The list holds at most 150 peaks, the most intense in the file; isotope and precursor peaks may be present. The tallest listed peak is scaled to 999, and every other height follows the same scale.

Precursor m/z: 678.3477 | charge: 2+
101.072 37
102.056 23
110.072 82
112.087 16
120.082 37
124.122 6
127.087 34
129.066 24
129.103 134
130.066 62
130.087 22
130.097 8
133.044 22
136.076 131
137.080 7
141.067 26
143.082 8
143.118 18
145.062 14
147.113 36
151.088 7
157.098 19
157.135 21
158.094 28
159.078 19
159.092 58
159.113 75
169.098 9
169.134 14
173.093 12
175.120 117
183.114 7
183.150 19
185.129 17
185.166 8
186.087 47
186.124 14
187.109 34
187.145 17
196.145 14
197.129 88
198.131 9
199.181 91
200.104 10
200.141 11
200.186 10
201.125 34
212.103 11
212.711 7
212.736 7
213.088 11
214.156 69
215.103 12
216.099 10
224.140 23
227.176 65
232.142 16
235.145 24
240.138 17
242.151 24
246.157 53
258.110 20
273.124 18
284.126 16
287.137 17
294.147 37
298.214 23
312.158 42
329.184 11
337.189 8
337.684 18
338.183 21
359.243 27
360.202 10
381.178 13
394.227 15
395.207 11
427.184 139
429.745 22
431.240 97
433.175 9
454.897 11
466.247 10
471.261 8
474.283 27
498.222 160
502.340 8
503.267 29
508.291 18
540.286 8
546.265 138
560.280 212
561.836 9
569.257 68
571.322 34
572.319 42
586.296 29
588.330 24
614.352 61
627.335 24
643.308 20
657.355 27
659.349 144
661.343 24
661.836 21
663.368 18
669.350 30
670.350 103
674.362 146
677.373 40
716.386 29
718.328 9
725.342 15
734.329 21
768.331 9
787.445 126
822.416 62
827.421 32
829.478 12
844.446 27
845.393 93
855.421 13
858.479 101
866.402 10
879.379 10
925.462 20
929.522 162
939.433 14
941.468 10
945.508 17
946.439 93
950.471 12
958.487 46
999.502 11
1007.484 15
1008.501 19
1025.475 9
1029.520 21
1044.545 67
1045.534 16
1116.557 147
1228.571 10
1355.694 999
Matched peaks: 1355.694 is prec; 929.522 is y9; 498.222 is b5; 674.362 is y6; 427.184 is b4; 546.265 is y5; 787.445 is y7; 175.120 is y1; 858.479 is y8; 431.240 is y4; 569.257 is b6; 1044.545 is y10; 572.319 is y11²⁺; 312.158 is b3; 101.072 is Q immonium; 294.147 is b3-H2O; 669.350 is prec-H2O²⁺; 158.094 is y1-NH3; 429.745 is y8²⁺; 258.110 is DAA internal; 925.462 is b9; 337.684 is y6²⁺; 232.142 is y2; 112.087 is R-NH3 immonium; 394.227 is y7²⁺; 213.088 is b2; 360.202 is y3
Proposed sequence: [Gln->pyro-Glu]-QTVDAALKDAQGR (99%)
Modified residues: cyclisation to pyroglutamate on the N-terminus | Theoretical neutral mass: 1354.6841 Da | Precursor error: -2.4 ppm | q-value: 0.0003 | Observed mass: 1354.681 Da | Order not fixed by the main ion series: Q1-T2

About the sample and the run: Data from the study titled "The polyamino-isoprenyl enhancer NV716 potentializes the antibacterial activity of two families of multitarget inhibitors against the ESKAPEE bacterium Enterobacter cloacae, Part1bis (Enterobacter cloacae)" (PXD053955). Species sampled: Enterobacter cloacae. Recorded for this sample: strain: ATCC 23355; material: cell lysate; extract: streptavidin enrichment of click-labelled proteins. The protein sample was treated with trypsin for digestion. The instrument was Q Exactive Plus. These are deconvoluted peaks, so an ion of higher charge, the precursor included, can appear at its 1+ m/z.